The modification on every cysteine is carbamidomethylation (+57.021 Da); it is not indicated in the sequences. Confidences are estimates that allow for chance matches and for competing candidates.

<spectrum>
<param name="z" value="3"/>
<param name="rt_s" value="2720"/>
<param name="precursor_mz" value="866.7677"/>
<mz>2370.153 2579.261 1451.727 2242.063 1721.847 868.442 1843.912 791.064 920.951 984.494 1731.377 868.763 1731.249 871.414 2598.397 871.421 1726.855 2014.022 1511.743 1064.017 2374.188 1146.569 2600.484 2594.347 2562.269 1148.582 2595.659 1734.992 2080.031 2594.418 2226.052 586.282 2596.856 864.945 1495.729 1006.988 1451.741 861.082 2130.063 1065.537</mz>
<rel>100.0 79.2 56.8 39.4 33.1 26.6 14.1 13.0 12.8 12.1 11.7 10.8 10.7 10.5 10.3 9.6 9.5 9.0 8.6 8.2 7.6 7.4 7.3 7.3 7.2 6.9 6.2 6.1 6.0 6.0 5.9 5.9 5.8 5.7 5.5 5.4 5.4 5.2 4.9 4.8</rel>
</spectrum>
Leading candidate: NLKN(deam)DAVDIYPSQVKDMMTISSK (doubtful, 30%); else N(deam)LKNDAVDIYPSQVKDMMTISSK (doubtful, 25%); else another sequence or form (tentative, 45%)
What each peak is for the leading candidate: b5 at 586.282, parent-NH3+++ at 861.082, b8 at 871.414, b9 at 984.494, y18++ at 1006.988, y13 at 1451.727, y20-NH3 at 2226.052

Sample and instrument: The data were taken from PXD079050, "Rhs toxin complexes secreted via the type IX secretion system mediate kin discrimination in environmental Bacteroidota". Sample: Chryseobacterium nematophagum. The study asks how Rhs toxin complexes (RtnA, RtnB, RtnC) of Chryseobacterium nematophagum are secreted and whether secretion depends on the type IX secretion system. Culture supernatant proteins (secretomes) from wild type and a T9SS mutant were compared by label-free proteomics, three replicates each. Conditions of this sample: material: culture supernatant (secreted proteins); genotype: wild type; time: overnight culture; extract: TCA precipitation. The enzyme used for digestion was trypsin. Instrument used: timsTOF HT.